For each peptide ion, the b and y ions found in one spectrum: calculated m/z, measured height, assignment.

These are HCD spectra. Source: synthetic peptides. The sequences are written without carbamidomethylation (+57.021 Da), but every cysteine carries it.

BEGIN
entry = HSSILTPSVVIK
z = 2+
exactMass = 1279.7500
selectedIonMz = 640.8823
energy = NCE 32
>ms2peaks
- 147.113=37 = y1
- 225.098=100 = b2
- 260.197=46 = y2
- 312.130=13 = b3
- 320.177=2 = b6++
- 359.265=21 = y3
- 368.703=2 = b7++
- 412.219=5 = b8++
- 425.214=18 = b4
- 458.334=5 = y4
- 461.753=3 = b9++
- 511.287=4 = b10++
- 538.298=20 = b5
- 545.366=2 = y5
- 639.346=35 = b6
- 642.419=57 = y6
- 743.466=28 = y7
- 823.431=14 = b8
- 856.550=29 = y8
- 922.499=34 = b9
- 969.634=14 = y9
- 1021.568=32 = b10
- 1056.666=53 = y10
- 1134.652=8 = b11
- 1143.698=46 = y11
END

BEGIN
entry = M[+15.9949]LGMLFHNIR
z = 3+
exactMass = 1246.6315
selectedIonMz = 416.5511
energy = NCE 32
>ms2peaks
- 175.119=30 = y1
- 261.127=3 = b2
- 270.156=48 = y4++
- 288.203=18 = y2
- 318.148=15 = b3
- 343.690=29 = y5++
- 400.232=21 = y6++
- 402.246=67 = y3
- 465.753=3 = y7++
- 494.263=10 = y8++
- 539.305=100 = y4
- 686.373=84 = y5
- 799.457=42 = y6
- 930.498=2 = y7
- 987.519=2 = y8
END

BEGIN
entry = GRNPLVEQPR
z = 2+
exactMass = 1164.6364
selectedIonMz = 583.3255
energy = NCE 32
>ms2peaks
- 214.130=40 = b2
- 328.173=40 = b3
- 400.230=40 = y3
- 529.273=20 = y4
- 628.341=40 = y5
- 637.378=20 = b6
- 766.421=60 = b7
- 838.478=100 = y7
- 894.479=40 = b8
- 952.521=60 = y8
END

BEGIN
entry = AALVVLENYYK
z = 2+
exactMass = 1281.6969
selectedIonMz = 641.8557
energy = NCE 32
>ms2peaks
- 143.081=18 = b2
- 147.113=18 = y1
- 256.166=100 = b3
- 310.176=15 = y2
- 355.234=34 = b4
- 454.302=8 = b5
- 473.239=14 = y3
- 567.386=1 = b6
- 587.282=22 = y4
- 716.325=27 = y5
- 829.409=55 = y6
- 928.477=87 = y7
- 1027.546=34 = y8
- 1140.630=6 = y9
END

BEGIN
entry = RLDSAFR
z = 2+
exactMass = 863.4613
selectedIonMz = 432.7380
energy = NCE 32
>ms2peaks
- 175.119=93 = y1
- 270.192=7 = b2
- 322.187=6 = y2
- 385.219=65 = b3
- 393.224=6 = y3
- 472.251=25 = b4
- 480.257=100 = y4
- 543.289=83 = b5
- 595.283=47 = y5
- 690.357=44 = b6
- 708.367=65 = y6
END

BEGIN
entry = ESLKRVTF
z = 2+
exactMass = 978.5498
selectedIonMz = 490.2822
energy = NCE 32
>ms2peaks
- 166.086=63 = y1
- 217.082=20 = b2
- 267.134=39 = y2
- 325.703=13 = y5++
- 357.219=9 = b6++
- 382.245=36 = y6++
- 407.743=65 = b7++
- 425.761=57 = y7++
- 522.303=61 = y4
- 614.362=12 = b5
- 650.398=100 = y5
- 713.430=6 = b6
- 763.482=43 = y6
- 814.478=13 = b7
- 850.515=19 = y7
END

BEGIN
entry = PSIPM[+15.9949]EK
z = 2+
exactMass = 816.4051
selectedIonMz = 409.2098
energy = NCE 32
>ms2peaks
- 147.113=24 = y1
- 185.092=37 = b2
- 276.155=8 = y2
- 298.176=3 = b3
- 395.229=2 = b4
- 423.191=5 = y3
- 520.244=100 = y4
- 633.328=13 = y5
- 720.360=20 = y6
END

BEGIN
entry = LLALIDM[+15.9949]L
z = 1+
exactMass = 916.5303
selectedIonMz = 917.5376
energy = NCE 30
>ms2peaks
- 227.175=30 = b2
- 279.137=16 = y2
- 298.213=100 = b3
- 394.164=22 = y3
- 411.297=51 = b4
- 507.248=11 = y4
- 524.381=6 = b5
- 620.332=6 = y5
- 639.408=6 = b6
- 691.370=2 = y6
END